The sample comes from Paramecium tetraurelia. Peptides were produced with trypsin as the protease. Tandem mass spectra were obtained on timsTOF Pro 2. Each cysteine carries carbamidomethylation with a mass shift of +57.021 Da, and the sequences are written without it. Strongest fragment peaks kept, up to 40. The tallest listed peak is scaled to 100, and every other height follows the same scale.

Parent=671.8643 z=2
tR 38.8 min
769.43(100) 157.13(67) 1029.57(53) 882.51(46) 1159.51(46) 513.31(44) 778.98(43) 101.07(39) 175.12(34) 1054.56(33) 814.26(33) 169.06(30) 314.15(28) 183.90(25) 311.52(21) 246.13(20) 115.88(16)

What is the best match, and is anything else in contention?
GQQFIQQPLQR [99%]

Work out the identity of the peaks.
y6: 769.43
y8: 1029.57
y7: 882.51
y4: 513.31
immonium Q: 101.07
y1: 175.12
b2-NH3: 169.06
b3: 314.15

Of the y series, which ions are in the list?
y1, y4, y6, y7 and y8.